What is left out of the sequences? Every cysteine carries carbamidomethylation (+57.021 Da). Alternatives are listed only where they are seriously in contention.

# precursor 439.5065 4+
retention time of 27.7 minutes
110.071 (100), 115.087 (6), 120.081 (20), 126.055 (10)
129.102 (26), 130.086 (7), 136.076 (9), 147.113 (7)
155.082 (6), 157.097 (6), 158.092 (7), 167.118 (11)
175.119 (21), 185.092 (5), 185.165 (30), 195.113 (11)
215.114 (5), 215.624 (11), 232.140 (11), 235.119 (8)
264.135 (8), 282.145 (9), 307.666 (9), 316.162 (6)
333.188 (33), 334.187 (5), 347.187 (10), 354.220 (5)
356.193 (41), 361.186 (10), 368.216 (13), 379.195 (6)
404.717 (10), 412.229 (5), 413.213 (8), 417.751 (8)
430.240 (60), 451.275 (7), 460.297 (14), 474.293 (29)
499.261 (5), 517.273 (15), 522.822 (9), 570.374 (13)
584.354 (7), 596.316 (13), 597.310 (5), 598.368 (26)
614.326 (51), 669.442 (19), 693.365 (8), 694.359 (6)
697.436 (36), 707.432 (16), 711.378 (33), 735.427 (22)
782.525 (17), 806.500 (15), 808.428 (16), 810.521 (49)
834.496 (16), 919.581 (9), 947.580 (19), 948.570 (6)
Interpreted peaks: {"Imm-H": 110.071, "internal PS-CO": 157.097, "y1-NH3": 158.092, "internal PP-CO": 167.118, "y1": 175.119, "internal PS": 185.092, "a2": 185.165, "internal PP": 195.113, "y2-NH3": 215.114, "y4^2+": 215.624, "y2": 232.140, "internal HP": 235.119, "internal PPS-H2O": 264.135, "internal PPS": 282.145, "y6^2+": 307.666, "y3-NH3": 316.162, "y3": 333.188, "y7-H2O^2+": 347.187, "y7^2+": 356.193, "internal PPPS": 379.195, "y8^2+": 404.717, "y4-H2O": 412.229, "y4-NH3": 413.213, "y4": 430.240, "b9^2+": 474.293, "y5-H2O": 499.261, "y5": 517.273, "b10^2+": 522.822, "y6-H2O": 596.316, "y6": 614.326, "a7": 669.442, "y7-H2O": 693.365, "b7": 697.436, "y7": 711.378, "a8": 782.525, "y8": 808.428, "b8": 810.521, "a9": 919.581, "b9": 947.580}
ID: LVLRGSALHPPPSPTGR
Reliability: firm
Also possible: -
Molecular formula: C78H131N25O21 | Monoisotopic mass: 1753.9951 Da | Cleavages seen: 10 of 16 | Order taken from the database: L1-A7

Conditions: Sample details: run type: standard. Dissociation method: HCD. The sample consists of synthetic peptides.